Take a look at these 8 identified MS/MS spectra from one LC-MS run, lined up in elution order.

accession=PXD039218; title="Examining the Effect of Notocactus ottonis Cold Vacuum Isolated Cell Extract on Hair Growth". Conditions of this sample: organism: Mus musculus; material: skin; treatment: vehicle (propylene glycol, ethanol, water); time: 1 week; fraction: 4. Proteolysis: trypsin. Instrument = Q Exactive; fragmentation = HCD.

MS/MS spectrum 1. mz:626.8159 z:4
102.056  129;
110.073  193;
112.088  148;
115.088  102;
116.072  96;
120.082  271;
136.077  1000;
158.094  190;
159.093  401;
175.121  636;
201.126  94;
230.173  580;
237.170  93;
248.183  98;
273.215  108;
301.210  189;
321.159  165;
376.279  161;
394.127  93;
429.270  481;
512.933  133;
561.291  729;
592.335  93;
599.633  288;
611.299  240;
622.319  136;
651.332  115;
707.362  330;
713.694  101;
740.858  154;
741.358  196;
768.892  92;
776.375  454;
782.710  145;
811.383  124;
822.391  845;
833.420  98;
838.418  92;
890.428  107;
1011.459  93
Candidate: (tmt)-AQYDDIASRSRAEAESWYR isolated at M+1
Confidence: 99%
Monoisotopic mass: 2502.2091 Da
Order not fixed by the main ion series: I6-R11, A12-E13, A14-E15, S16-Y18
Ions assigned: Y immonium (136.077), b5 (822.391), y14³⁺ (561.291), y1 (175.121), whole tag (230.173), b2 (429.270), y13-NH3²⁺ (776.375), W immonium (159.093), b4 (707.362), y15³⁺ (599.633), y4 (611.299), y12-NH3²⁺ iso1 (741.358), y1-NH3 (158.094), b1 (301.210), y2-NH3 (321.159), y12-NH3²⁺ (740.858), R-NH3 immonium (112.088), E immonium (102.056), y6 (811.383), a1 (273.215), y15-NH3²⁺ (890.428), internal YDD (394.127), y8 (1011.459), b3 (592.335), b13-NH3²⁺ (838.418)

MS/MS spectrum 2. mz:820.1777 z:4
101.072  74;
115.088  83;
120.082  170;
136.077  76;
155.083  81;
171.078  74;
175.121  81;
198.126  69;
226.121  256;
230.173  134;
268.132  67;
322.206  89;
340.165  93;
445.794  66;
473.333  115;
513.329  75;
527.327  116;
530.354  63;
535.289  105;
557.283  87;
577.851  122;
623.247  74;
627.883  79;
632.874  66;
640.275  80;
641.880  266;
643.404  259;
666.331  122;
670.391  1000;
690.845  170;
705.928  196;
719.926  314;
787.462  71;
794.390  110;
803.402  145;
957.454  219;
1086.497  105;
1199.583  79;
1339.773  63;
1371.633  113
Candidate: (tmt)-K(tmt)TTTYTQGVPQNQGDLEYQMSTTAR isolated at M+1
Confidence: 95%
Monoisotopic mass: 3275.6498 Da
Protein match: Junction plakoglobin (Jup, Q02257)
Protein positions: 57-81
Order not fixed by the main ion series: K1-T4, P10-Q13, G14-D15, S21-A24
Ions assigned: b8²⁺ (670.391), b9²⁺ (719.926), b7²⁺ (641.880), internal PQ (226.121), y8 (957.454), whole tag (230.173), y6 (666.331), b6²⁺ (577.851), b5²⁺ (527.327), y12 (1371.633), y7 (794.390), y9 (1086.497), y5 (535.289), internal PQN (340.165), y1 (175.121), internal PQNQGD (640.275), y10 (1199.583), Y immonium (136.077), Q immonium (101.072), internal PQ-CO (198.126), b4²⁺ (445.794), b7-H2O²⁺ (632.874), b8 (1339.773)

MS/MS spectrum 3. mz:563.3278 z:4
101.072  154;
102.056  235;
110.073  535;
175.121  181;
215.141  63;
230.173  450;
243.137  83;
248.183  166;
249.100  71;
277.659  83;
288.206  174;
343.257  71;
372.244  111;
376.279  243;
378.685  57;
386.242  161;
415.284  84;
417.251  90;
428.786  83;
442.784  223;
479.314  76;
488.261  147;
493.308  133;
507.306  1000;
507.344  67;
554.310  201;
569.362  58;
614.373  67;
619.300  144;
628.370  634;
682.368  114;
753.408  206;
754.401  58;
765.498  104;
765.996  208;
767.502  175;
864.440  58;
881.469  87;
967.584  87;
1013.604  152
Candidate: (tmt)-RTVNALEIELQAQHELR isolated at M+1
Confidence: 99%
Monoisotopic mass: 2248.2491 Da
Protein match: Keratin, type I cuticular Ha3-I (Krt33a, Q8K0Y2)
Protein positions: 277-293
Order not fixed by the main ion series: R1-A5, I8-E9
Ions assigned: b7²⁺ (507.306), b9²⁺ (628.370), H immonium (110.073), whole tag (230.173), E immonium (102.056), b6²⁺ (442.784), y6 (753.408), y4 (554.310), y1 (175.121), y2 (288.206), b5²⁺ (386.242), Q immonium (101.072), b7 (1013.604), y5 (682.368), y3 (417.251), y7 (881.469), internal LE (243.137), y4²⁺ (277.659), internal LE-CO (215.141), y7-NH3 (864.440), b3-NH3 (569.362)

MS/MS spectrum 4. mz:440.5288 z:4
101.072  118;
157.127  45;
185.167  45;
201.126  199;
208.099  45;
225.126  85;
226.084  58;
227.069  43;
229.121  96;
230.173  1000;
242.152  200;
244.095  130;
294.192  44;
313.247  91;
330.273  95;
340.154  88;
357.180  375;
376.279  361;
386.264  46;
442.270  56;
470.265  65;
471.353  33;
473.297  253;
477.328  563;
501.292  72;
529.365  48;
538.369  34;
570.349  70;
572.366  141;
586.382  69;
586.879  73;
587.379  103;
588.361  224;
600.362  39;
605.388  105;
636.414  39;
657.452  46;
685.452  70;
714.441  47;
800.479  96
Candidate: LQDLVDK(tmt)LQTK(tmt)
Confidence: 99%
Monoisotopic mass: 1758.0657 Da
Protein match: Myosin-4 (Myh4, Q5SX39)
Protein positions: 1868-1878
Order not fixed by the main ion series: L1-Q2, V5-D6, K7-L8
Ions assigned: whole tag (230.173), y2 (477.328), b3 (357.180), y1 (376.279), internal DK(tmt) (473.297), y3-NH3 (588.361), b2 (242.152), internal DL-CO (201.126), internal VDK(tmt) (572.366), internal QD (244.095), Q immonium (101.072), y3 (605.388), y3-H2O (587.379), internal DL (229.121), b3-NH3 (340.154), b2-NH3 (225.126), y6-H2O²⁺ (586.879), internal LVDK(tmt) (685.452), internal DK(tmt)L (586.382), b4 (470.265), a4 (442.270), y5-H2O²⁺ (529.365), internal DK(tmt)LQ (714.441), y3-H2O²⁺ (294.192), y7-H2O²⁺ (636.414), y5²⁺ (538.369), internal K(tmt)L (471.353)

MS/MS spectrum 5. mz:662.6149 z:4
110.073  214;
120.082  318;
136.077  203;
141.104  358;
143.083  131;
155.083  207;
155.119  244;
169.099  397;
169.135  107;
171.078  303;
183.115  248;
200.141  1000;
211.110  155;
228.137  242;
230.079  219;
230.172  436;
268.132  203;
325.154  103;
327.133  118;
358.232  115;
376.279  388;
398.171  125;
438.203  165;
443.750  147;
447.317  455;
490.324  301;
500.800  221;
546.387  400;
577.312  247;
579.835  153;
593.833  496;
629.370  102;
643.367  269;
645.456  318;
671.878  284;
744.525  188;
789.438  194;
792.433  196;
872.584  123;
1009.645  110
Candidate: NIDNPAIADIYTEHAHQVVVAK(tmt)
Confidence: 90%
Monoisotopic mass: 2646.3969 Da
Protein match: WD repeat-containing protein 1 (Wdr1, O88342)
Protein positions: 44-65
Order not fixed by the main ion series: N1-I2, D3-A15
Ions assigned: a2 (200.141), y2 (447.317), whole tag (230.172), y3 (546.387), y1 (376.279), y4 (645.456), b2 (228.137), H immonium (110.073), Y immonium (136.077), y5 (744.525), b2-NH3 (211.110), internal DNPA (398.171), y6 (872.584), internal DNP (327.133), y7 (1009.645), b3-H2O (325.154)

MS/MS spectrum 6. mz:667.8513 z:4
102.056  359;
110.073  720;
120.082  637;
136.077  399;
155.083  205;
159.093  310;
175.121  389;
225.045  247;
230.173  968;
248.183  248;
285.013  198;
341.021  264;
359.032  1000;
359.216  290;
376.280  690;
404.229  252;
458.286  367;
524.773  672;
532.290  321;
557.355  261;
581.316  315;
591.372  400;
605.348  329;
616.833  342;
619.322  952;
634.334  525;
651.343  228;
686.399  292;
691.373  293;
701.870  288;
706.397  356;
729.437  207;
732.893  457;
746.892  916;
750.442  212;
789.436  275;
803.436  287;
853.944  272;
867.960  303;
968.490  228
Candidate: (tmt)-EVVEFYRDPQLESNLSQAASR isolated at M+1
Confidence: 98%
Monoisotopic mass: 2666.3503 Da
Protein match: Envoplakin (Evpl, Q9D952)
Protein positions: 959-979
Order not fixed by the main ion series: F5-D8, P9-Q10, S13-N14, A18-S20
Ions assigned: whole tag (230.173), y6 (619.322), b10²⁺ (746.892), F immonium (120.082), b8²⁺ (634.334), Y immonium (136.077), y1 (175.121), b2 (458.286), E immonium (102.056), y5 (532.290), b12²⁺ (867.960), b4 (686.399), b1 (359.216), b11²⁺ (803.436), b3 (557.355), y4 (404.229), b14²⁺ (968.490)

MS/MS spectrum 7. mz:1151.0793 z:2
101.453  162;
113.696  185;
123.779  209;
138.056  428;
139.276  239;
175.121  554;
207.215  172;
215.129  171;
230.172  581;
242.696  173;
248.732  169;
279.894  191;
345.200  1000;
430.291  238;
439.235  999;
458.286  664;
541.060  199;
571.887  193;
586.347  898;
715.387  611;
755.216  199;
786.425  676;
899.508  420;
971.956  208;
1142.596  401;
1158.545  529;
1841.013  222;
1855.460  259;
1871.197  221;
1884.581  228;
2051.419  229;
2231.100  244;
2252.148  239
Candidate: (tmt)-DLQEALQDYELQADTYR isolated at M+1
Confidence: 99%
Monoisotopic mass: 2299.1171 Da
Protein match: Envoplakin (Evpl, Q9D952)
Protein positions: 813-829
Order not fixed by the main ion series: Q7-D8, Y9-D14, T15-Y16
Ions assigned: b1 (345.200), y3 (439.235), b3 (586.347), b5 (786.425), b2 (458.286), b4 (715.387), whole tag (230.172), y1 (175.121), y9 (1158.545), b6 (899.508), b8 (1142.596), a2 (430.291)

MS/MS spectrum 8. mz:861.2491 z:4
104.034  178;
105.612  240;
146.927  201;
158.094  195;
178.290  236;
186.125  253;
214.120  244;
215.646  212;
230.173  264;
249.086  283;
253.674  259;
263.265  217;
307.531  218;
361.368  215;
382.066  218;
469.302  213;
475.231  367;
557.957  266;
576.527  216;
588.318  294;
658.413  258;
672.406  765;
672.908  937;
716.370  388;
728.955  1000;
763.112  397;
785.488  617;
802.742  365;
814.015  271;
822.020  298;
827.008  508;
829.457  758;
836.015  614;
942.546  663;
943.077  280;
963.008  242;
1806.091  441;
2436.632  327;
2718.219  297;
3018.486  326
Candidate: (tmt)-TIEDLK(tmt)GQILTLTTDNANVLLQIDNAR isolated at M+1
Confidence: 85%
Monoisotopic mass: 3439.9292 Da
Protein match: Keratin, type I cytoskeletal 10 (Krt10, P02535)
Protein positions: 200-226
Order not fixed by the main ion series: T1-Q8, L12-T13, T14-V19, D24-R27
Ions assigned: b9²⁺ (728.955), b8²⁺ iso1 (672.908), b8²⁺ (672.406), y7 (829.457), y8 (942.546), b10²⁺ (785.488), b11²⁺ (836.015), b11-H2O²⁺ (827.008), y6 (716.370), y4 (475.231), y5 (588.318), b13²⁺ (943.077), whole tag (230.173), internal NV-CO (186.125), internal NV (214.120), y1-NH3 (158.094)